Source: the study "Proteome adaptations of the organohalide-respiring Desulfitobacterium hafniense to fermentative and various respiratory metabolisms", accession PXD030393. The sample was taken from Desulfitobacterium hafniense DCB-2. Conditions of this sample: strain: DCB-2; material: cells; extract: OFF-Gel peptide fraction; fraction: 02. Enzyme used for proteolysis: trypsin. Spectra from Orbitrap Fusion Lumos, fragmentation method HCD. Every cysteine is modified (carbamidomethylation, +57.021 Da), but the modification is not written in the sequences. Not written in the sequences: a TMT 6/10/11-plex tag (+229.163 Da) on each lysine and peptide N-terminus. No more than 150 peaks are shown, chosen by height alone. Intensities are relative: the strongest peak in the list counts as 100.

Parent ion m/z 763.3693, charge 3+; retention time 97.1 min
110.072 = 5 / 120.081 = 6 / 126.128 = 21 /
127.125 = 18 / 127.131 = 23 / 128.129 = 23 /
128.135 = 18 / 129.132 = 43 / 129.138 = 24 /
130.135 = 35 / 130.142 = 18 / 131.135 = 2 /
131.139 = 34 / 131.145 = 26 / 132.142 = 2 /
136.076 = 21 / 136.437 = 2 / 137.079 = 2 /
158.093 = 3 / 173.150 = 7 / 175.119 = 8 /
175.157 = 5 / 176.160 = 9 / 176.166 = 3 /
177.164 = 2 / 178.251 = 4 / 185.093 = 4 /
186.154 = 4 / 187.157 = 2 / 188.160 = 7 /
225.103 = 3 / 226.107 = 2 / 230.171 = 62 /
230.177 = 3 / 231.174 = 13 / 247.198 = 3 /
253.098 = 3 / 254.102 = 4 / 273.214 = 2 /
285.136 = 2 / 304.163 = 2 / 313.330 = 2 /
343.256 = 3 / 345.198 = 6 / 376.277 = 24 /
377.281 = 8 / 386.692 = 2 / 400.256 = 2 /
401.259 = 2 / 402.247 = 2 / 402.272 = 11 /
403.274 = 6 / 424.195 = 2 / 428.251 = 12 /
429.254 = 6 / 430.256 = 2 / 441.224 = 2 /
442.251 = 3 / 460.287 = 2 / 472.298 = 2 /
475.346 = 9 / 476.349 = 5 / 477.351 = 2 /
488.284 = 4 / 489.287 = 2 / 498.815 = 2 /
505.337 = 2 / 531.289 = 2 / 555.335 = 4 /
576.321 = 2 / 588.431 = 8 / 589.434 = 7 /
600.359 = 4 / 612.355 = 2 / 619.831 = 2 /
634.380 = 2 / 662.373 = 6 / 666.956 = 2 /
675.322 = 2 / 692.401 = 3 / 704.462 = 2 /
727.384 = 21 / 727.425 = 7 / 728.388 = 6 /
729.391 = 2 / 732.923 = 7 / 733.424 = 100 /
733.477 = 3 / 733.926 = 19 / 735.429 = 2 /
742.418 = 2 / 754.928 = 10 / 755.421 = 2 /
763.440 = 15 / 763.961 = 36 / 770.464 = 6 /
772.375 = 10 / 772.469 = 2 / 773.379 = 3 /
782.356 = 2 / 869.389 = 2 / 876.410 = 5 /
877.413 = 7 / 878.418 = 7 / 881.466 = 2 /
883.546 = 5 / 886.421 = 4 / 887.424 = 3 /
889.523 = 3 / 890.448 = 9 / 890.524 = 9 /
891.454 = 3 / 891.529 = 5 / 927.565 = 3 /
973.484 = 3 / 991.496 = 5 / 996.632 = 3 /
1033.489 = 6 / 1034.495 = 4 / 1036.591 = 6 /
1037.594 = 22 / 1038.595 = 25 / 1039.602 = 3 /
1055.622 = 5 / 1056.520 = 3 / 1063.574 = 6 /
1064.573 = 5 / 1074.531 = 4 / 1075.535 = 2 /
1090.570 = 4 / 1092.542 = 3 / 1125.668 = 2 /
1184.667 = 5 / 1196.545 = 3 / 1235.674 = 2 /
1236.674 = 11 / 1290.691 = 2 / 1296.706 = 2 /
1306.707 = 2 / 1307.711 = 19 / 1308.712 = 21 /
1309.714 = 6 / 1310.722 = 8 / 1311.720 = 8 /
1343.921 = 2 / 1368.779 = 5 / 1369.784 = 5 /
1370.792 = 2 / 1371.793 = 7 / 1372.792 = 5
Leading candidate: DPLGDYTTYFNPSFHER
Reliability: high, 99%
Alternatives: n/a
Modifications: only the fixed ones | Bond coverage: 15 of 16 | Protein match: VanW family protein (Dhaf_3060, B8G022) | Protein's organism: Desulfitobacterium hafniense | Neutral mass: 2287.086 Da | Order taken from the database: S13-F14
Explained peaks: y1 (175.119); y2 (304.163); y3 (441.224); y5 (675.322); y6 (772.375); y6 2+ (386.692); y7 (886.421); y8 (1033.489); y9 (1196.545); b1 (345.198); b2 (442.251); b3 (555.335); b4 (612.355); b5 (727.384); b6 (890.448); b7 (991.496); b8 (1092.542); y1-NH3 (158.093); y3-NH3 (424.195); y7-NH3 (869.389); b7-H2O (973.484); b8-H2O (1074.531); imm(H) (110.072); imm(F) (120.081); imm(Y) (136.076); cleaved tag (230.171); reporter ion (126.128); reporter ion (127.125); reporter ion (127.131); reporter ion (128.129); reporter ion (128.135); reporter ion (129.132); reporter ion (129.138); reporter ion (130.135); reporter ion (130.142); reporter ion (131.135); reporter ion (131.139); reporter ion (131.145); reporter ion isotope (132.142); imm(Y) isotope (137.079); cleaved tag isotope (231.174); b5 isotope (728.388); b5 2nd isotope (729.391); y6 isotope (773.379); y7 isotope (887.424); b6 isotope (891.454); y8 isotope (1034.495); b8-H2O isotope (1075.535)